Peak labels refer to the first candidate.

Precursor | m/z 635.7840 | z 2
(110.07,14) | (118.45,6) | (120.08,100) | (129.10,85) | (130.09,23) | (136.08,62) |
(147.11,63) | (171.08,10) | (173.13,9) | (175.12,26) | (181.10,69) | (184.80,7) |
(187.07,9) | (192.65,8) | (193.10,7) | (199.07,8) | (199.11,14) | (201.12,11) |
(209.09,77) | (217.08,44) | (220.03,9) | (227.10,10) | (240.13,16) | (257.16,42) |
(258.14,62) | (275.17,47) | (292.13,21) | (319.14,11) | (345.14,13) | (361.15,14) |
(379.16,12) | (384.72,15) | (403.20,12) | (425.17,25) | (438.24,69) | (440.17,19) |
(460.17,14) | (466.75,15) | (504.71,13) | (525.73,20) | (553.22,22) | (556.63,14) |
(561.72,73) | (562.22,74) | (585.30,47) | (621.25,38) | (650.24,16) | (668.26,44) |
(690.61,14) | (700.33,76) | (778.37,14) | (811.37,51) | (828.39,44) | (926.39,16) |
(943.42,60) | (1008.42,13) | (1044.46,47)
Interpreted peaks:
147.11,y1+ +K
275.17,y2+ +Q
438.24,y3+ +Y
585.30,y4+ +F
700.33,y5+ +D
828.39,y6+ +Q
943.42,y7+ +D
1044.46,y8+ +T
227.10,b2+ +EP
129.10,y1-H2O+
130.09,y1-NH3+
257.16,y2-H2O+
258.14,y2-NH3+
811.37,y6-NH3+
926.39,y7-NH3+
209.09,b2-H2O+
425.17,b4-H2O+
668.26,b6-H2O+
199.11,a2+
199.07,internal-TD-H2O
217.08,internal-TD
292.13,internal-YQ
345.14,internal-TDQ
460.17,internal-TDQD
120.08,immonium F
136.08,immonium Y
Plausible peptides: {"EPTDQDFYQK": 0.99}
Formula: C56H79N13O21
Calculated monoisotopic mass: 1269.5513 Da
Precursor error: +1.7 ppm
Matched intensity: 66%
Protein: G protein-coupled receptor kinase 6 (GRK6, P43250)
Protein's organism: Homo sapiens
Precursor neutral mass: 1269.553 Da
Order taken from the database: E1-P2

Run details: In terms of species, the sample is from Homo sapiens. Spectra were acquired by HCD fragmentation.